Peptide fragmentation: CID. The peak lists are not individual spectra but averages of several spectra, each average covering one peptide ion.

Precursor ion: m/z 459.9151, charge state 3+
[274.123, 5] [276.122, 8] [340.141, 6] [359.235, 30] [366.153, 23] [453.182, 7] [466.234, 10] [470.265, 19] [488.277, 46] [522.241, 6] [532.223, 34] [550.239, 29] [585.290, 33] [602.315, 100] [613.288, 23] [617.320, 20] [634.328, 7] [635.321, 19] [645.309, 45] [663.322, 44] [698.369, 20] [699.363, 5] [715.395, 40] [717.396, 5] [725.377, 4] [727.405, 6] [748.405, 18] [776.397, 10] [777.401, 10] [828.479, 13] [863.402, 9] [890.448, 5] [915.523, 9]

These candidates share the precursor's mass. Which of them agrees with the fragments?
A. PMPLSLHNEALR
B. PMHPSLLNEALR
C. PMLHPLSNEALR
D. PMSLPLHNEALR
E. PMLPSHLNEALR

Result: B, PMHPSLLNEALR.

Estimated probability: 0.99
Peak annotations:
- 359.235: y3
- 488.277: y4
- 602.315: y5
- 715.395: y6
- 828.479: y7
- 915.523: y8
- 366.153: b3
- 550.239: b5
- 663.322: b6
- 776.397: b7
- 890.448: b8
- 470.265: y4-H2O
- 585.290: y5-NH3
- 698.369: y6-NH3
- 532.223: b5-H2O
- 645.309: b6-H2O
- 522.241: a5
- 635.321: a6
- 748.405: a7
- 453.182: internal MHPS
- 699.363: y6-NH3 13C
- 777.401: b7 13C